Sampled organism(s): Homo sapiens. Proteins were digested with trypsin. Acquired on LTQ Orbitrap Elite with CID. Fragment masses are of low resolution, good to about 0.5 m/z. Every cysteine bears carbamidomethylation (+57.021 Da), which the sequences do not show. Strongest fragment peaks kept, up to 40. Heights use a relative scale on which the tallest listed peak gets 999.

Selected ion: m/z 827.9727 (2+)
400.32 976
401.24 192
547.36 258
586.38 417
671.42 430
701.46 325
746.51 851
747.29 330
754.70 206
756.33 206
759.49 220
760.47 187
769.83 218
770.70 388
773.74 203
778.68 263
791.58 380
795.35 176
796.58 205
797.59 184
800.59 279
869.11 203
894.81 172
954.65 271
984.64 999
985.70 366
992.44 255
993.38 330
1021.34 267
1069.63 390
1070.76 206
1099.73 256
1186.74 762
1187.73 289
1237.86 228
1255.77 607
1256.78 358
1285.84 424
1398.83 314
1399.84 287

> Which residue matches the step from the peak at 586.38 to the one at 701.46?
Spacing 115.08 -> aspartate (D), residue mass 115.03.

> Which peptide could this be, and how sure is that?
KQLVSDGLLDSVPGVK, 0.99

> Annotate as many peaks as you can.
y10 984.64
y4 400.32
y12 1186.74
b12 1255.77
b6 671.42
y13 1285.84
y6 586.38
b10 1069.63
y10 isotope 985.70
b12 isotope 1256.78
y7 701.46
y14 1398.83
y12 isotope 1187.73
y14 isotope 1399.84
b9 954.65
y11 1099.73
b10 isotope 1070.76
y8-H2O 796.58
y4 isotope 401.24

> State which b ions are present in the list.
b6, b9, b10 and b12.

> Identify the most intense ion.
The peak at m/z 984.64 is the ion y10, which here means the last 10 residues (GLLDSVPGVK), charge 1+.

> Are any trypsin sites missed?
The enzyme failed to cut after K1, giving a count of 1.

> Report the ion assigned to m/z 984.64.
The peak at m/z 984.64 is assigned to y10, which represents the last 10 residues (GLLDSVPGVK), charge 1+.